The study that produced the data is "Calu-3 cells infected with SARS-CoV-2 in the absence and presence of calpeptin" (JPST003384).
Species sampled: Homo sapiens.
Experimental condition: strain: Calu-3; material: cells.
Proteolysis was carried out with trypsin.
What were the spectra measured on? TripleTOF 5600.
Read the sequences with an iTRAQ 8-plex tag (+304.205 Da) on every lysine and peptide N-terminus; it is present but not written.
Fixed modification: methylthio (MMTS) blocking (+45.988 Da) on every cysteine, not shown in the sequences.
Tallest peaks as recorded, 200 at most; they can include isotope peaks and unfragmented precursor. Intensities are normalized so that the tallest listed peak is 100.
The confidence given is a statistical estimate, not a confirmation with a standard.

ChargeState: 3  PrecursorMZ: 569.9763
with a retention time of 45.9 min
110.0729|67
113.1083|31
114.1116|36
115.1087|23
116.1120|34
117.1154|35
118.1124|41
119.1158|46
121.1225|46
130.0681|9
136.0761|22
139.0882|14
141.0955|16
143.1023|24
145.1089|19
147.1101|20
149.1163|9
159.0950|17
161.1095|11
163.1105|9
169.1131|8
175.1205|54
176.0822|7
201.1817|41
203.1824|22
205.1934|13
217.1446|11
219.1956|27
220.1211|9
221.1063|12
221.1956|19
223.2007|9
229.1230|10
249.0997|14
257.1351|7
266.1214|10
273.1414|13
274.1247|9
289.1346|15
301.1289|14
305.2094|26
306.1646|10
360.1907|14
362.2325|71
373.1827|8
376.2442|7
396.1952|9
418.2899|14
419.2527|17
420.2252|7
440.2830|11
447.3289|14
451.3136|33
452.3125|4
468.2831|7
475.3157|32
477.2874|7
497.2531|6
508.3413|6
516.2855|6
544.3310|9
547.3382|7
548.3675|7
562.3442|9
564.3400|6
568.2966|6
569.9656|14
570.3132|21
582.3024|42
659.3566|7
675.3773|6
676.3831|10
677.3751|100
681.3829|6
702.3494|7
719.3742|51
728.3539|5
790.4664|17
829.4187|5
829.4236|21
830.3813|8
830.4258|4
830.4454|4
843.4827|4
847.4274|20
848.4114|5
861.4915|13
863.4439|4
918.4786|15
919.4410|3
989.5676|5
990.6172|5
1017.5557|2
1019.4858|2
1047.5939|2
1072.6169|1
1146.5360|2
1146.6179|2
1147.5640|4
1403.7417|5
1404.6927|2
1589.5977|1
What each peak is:
* 175.1205 = y(1)
* 306.1646 = y(2)
* 419.2527 = y(3)
* 582.3024 = y(4)
* 719.3742 = y(5)
* 360.1907 = y(5)++
* 847.4274 = y(6)
* 918.4786 = y(7)
* 516.2855 = y(8)++
* 362.2325 = b(1)
* 475.3157 = b(2)
* 562.3442 = b(3)
* 677.3751 = b(4)
* 790.4664 = b(5)
* 861.4915 = b(6)
* 989.5676 = b(7)
* 289.1346 = y(2)-NH3
* 702.3494 = y(5)-NH3
* 830.3813 = y(6)-NH3
* 544.3310 = b(3)-H2O
* 659.3566 = b(4)-H2O
* 843.4827 = b(6)-H2O
* 447.3289 = a(2)
* 301.1289 = internal-HY
* 110.0729 = immonium H
* 136.0761 = immonium Y
* 113.1083 = tag reporter
* 114.1116 = tag reporter
* 115.1087 = tag reporter
* 116.1120 = tag reporter
* 117.1154 = tag reporter
* 118.1124 = tag reporter
* 119.1158 = tag reporter
* 121.1225 = tag reporter
ID: GISDLAQHYLMR - very high, 99%
Modified residues: only the fixed ones
Precursor mass error: -0.6 ppm
Bond coverage: 11 of 11
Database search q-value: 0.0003
Neutral mass: 1706.907 Da